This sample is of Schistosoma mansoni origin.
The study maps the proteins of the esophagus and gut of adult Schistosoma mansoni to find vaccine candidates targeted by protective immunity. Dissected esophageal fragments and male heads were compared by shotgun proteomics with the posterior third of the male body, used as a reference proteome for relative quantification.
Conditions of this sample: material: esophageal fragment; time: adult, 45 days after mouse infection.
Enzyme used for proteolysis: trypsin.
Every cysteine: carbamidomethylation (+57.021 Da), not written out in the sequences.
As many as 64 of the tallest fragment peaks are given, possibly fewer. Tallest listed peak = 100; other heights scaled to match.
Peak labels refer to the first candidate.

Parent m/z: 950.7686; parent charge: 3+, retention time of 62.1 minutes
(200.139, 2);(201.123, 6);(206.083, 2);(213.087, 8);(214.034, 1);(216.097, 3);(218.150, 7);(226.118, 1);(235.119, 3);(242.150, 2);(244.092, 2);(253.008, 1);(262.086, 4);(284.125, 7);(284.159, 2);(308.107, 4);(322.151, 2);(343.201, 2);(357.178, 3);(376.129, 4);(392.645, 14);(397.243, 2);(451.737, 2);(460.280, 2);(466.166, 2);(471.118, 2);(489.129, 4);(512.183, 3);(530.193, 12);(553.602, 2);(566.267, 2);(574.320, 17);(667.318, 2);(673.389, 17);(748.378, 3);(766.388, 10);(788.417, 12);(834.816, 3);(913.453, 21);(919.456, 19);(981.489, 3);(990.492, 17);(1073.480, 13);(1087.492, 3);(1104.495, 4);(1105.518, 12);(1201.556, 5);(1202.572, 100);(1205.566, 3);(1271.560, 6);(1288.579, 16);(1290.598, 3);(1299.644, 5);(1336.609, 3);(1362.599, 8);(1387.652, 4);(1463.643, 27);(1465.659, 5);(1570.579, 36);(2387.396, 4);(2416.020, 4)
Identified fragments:
218.15: y2 +AK
460.28: y4 +EL
574.32: y5 +N
673.39: y6 +V
788.42: y7 +D
919.46: y8 +M
990.49: y9 +A
1105.52: y10 +D
1202.57: y11 +P
1362.60: y12 +C
1463.64: y13 +T
322.15: b3 +SPH
566.27: b5 +PF
667.32: b6 +T
766.39: b7 +V
913.45: b8 +F
1073.48: b9 +C
1288.58: b11 +SQ
1387.65: b12 +V
200.14: y2-18
201.12: y2-17
748.38: b7-18
1271.56: b11-17
213.09: internal PD
216.10: internal SQ
235.12: internal PH
244.09: internal NE
262.09: internal TC
284.13: internal PDA
308.11: internal FC
357.18: internal NEL
376.13: internal CSQ
530.19: internal PDAMD
Peptide: SPHPFTVFCSQVTCPDAMDVNELAK 0.99
Modified residues: only the fixed ones; Chemical formula: C123H188N32O40S3; Error: +0.6 ppm; Intensity explained: 75%; Species: Schistosoma mansoni; Precursor neutral mass: 2849.284 Da; Order not shown by the fragments: S1-H3, P4-F5, S10-Q11, E22-L23, A24-K25